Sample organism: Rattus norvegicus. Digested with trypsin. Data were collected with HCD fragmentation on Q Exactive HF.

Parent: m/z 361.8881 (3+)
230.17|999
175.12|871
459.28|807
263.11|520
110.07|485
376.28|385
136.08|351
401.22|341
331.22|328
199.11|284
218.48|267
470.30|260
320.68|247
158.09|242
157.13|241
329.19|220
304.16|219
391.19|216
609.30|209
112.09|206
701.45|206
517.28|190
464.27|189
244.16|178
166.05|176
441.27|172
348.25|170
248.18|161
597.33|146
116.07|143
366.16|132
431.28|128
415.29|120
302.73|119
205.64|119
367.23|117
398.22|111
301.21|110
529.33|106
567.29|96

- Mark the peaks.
  cleaved tag at 230.17, y1+ at 175.12, y3+ at 401.22, b1+ at 331.22, b2-NH3+ at 470.30, y1-NH3+ at 158.09, y2+ at 304.16, imm R-NH3 at 112.09, b2++ at 244.16

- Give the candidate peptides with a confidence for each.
  * [TMT6plex]-TRPVPER (0.98)

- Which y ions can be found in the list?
  y1, y2 and y3.

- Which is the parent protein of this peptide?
  Zinc finger FYVE domain-containing protein 1 (Zfyve1, D4A3T4), residues 635 to 641.

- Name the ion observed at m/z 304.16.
  At m/z 304.16: y2+, corresponding to the last 2 residues (ER), charge 1+.